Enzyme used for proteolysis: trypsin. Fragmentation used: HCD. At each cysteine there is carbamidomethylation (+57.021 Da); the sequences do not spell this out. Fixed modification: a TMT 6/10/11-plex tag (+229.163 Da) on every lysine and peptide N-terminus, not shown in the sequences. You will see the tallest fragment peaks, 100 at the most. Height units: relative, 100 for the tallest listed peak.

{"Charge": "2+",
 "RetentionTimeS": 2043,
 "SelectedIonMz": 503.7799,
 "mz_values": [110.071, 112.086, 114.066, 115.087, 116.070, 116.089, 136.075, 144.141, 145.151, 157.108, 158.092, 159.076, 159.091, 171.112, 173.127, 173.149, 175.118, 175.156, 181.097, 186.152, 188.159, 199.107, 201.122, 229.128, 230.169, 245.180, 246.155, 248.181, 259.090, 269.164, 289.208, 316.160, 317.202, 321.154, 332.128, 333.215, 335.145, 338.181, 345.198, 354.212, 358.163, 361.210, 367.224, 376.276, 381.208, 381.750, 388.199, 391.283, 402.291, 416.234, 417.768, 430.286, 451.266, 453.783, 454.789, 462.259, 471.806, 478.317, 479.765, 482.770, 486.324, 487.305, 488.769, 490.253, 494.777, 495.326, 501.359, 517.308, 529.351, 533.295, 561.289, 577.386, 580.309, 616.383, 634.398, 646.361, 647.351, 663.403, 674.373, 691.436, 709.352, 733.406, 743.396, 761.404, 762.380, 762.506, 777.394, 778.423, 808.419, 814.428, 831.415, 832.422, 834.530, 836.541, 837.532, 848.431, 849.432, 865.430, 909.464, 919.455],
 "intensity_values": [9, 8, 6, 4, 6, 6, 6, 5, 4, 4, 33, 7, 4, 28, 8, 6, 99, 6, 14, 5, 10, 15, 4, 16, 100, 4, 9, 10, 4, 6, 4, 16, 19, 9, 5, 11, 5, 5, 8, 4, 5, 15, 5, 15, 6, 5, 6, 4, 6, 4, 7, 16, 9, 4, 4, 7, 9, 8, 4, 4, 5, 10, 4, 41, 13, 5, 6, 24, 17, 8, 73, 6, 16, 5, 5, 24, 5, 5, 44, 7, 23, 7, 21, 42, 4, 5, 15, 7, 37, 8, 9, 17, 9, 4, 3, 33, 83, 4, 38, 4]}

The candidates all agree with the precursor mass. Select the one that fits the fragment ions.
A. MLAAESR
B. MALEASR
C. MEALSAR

Best fit: C
For the b and y ions, the match counts are 3 for A, 4 for B and 8 for C.

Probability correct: 0.98
Marked peaks:
- intact tag, 230.169
- y1, 175.118
- b3, 561.289
- b4, 674.373
- b5, 761.404
- b2, 490.253
- y1-NH3, 158.092
- y5, 517.308
- b5-H2O, 743.396
- y2-NH3, 229.128
- y3-NH3, 316.160
- b1, 361.210
- parent-H2O++, 494.777
- a1, 333.215
- y2, 246.155
- b6-H2O, 814.428
- imm. R-NH3, 112.086
- a3, 533.295
- a5, 733.406
- a2, 462.259
- y1-H2O, 157.108